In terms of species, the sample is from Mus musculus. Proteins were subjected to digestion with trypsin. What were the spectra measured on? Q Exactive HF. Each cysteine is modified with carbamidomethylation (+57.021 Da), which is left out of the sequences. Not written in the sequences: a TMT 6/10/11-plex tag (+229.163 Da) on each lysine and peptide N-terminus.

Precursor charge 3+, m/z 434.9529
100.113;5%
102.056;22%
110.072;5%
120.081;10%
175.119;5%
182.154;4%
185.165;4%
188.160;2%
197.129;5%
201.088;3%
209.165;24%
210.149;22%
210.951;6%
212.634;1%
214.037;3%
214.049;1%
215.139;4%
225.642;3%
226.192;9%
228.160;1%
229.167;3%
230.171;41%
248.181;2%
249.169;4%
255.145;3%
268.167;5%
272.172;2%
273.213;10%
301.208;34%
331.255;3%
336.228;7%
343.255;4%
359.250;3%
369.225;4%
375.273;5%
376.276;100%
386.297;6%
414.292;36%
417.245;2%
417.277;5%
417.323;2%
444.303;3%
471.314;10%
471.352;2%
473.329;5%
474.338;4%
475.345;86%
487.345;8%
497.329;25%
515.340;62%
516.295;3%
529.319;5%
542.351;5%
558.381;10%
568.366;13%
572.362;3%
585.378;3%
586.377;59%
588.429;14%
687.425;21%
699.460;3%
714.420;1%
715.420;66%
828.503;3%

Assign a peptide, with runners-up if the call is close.
ALTAEIVK
How sure: firm, 99%

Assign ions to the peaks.
376.276 (y1), 475.345 (y2), 588.429 (y3), 301.208 (b1), 414.292 (b2), 515.340 (b3), 586.377 (b4), 715.420 (b5), 828.503 (b6), 359.250 (y1-NH3), 699.460 (y4-H2O), 497.329 (b3-H2O), 568.366 (b4-H2O), 273.213 (a1), 386.297 (a2), 487.345 (a3), 558.381 (a4), 687.425 (a5), 197.129 (int LT-H2O), 201.088 (int AE), 215.139 (int LT), 102.056 (imm(E)), 230.171 (tag ion)